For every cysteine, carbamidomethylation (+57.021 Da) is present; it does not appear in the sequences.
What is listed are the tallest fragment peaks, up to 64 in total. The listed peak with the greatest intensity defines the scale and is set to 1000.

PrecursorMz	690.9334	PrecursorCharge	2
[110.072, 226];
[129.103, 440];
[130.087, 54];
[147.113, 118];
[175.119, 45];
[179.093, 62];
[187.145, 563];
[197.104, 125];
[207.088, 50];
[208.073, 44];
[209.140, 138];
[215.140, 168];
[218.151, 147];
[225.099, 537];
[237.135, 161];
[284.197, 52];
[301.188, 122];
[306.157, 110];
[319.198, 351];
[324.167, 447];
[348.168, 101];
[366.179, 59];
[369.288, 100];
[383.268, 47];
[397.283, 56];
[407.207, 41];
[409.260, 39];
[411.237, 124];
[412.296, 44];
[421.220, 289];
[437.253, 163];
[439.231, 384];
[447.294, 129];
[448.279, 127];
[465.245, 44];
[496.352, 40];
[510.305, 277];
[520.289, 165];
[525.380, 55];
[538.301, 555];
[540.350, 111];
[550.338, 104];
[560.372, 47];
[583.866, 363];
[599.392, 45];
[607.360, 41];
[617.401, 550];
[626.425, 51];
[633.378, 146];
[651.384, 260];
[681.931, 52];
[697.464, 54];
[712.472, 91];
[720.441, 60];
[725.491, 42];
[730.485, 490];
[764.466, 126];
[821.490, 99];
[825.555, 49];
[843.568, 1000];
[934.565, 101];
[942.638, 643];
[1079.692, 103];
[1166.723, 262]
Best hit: TISHVIIGLKTAK
Confidence in the match: confident
Modifications: none; Chemical formula: C63H113N17O17; Error: +1.6 ppm; Source protein: RuvB-like 1 (RUVBL1, Q9Y265); Residues: 153-165; Protein's organism: Homo sapiens; Precursor neutral mass: 1379.852 Da
Peak labels: 110.072 immonium H, 129.103 y1-H2O+, 130.087 y1-NH3+, 147.113 y1+, 187.145 a2+, 197.104 internal SH-CO, 207.088 internal SH-H2O, 209.140 internal HV-CO, 215.140 b2+, 218.151 y2+, 225.099 internal SH, 237.135 internal HV, 284.197 internal IIG, 301.188 y3-H2O+, 306.157 internal SHV-H2O, 319.198 y3+, 324.167 internal SHV, 383.268 internal VIIG, 397.283 internal IIGL, 411.237 a4+, 412.296 internal IGLK, 421.220 b4-H2O+, 437.253 internal ISHV, 439.231 b4+, 447.294 y4+, 510.305 a5+, 520.289 b5-H2O+, 538.301 b5+, 540.350 y10++, 560.372 y5+, 583.866 y11++, 599.392 y6-H2O+, 617.401 y6+, 633.378 b6-H2O+, 651.384 b6+, 681.931 parent-H2O++, 712.472 y7-H2O+, 730.485 y7+, 764.466 b7+, 821.490 b8+, 825.555 y8-H2O+, 843.568 y8+, 942.638 y9+, 1079.692 y10+, 1166.723 y11+

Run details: Sample: Homo sapiens. Proteins were cut into peptides with trypsin. Note that fragmentation was by HCD.